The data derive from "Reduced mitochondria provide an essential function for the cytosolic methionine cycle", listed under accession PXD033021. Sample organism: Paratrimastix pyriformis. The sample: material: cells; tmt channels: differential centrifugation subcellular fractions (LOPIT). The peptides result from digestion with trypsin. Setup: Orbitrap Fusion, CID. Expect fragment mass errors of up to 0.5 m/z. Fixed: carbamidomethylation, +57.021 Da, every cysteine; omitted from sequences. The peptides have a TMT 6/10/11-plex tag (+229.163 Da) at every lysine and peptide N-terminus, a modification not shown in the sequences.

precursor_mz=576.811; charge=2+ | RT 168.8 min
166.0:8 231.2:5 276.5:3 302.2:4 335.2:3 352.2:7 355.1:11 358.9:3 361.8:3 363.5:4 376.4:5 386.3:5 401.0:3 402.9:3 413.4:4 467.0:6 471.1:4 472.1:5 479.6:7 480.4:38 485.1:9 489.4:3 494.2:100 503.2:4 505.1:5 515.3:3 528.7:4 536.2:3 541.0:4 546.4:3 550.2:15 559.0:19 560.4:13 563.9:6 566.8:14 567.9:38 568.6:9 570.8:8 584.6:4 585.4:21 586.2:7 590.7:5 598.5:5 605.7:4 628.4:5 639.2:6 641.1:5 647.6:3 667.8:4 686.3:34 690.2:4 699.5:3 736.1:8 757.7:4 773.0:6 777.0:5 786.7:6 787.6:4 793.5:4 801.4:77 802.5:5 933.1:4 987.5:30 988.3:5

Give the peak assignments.
166.0  y1
352.2  y2
467.0  y3
472.1  b2
585.4  b3
686.3  b4
801.4  b5
987.5  b6
550.2  y4-H2O
567.9  precursor-H2O²⁺
586.2  b3 isotope
802.5  b5 isotope
988.3  b6 isotope

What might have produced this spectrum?
ELITDWF
P(correct): 99%

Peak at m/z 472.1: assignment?
Ion b2 is the peak at m/z 472.1: the first 2 residues (EL), charge 1+.